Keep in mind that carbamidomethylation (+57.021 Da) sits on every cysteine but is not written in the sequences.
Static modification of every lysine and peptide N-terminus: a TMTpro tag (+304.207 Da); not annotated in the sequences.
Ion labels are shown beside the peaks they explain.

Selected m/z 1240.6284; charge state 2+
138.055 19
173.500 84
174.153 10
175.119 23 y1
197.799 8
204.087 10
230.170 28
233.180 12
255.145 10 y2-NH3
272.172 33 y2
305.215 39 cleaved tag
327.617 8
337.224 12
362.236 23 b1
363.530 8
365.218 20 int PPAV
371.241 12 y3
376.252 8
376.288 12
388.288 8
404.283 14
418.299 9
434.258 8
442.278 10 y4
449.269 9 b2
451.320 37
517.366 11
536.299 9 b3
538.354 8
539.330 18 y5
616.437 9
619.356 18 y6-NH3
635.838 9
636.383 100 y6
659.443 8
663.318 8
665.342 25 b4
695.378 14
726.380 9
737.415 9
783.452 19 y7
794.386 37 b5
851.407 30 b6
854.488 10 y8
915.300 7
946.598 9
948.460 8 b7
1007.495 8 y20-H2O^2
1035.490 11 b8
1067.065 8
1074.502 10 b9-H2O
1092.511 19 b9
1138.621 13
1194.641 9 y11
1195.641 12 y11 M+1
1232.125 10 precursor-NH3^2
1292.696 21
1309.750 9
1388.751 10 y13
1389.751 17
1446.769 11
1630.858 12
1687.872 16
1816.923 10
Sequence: GSSEEGPSGPPGPWAFPPAVPR - confident
Chemical formula: C107[13C]7H167N27[15N]2O33
Calculated monoisotopic mass: 2479.2457 Da
Error: -1.4 ppm
Explained intensity: 51%
Bonds covered: 18 of 21
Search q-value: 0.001
Source protein: Phosphatidylinositol 4,5-bisphosphate 5-phosphatase A (Inpp5j, Q9JMC1)
Position in protein: 930-951
Species: Rattus norvegicus
Observed mass: 2479.242 Da
Residues whose order the peaks leave open: G12-W14

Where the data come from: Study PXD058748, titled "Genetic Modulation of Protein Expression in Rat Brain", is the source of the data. Origin (species): Rattus norvegicus. Experimental condition: material: whole brain. The protease here was trypsin. Acquisition: HCD on Orbitrap Fusion.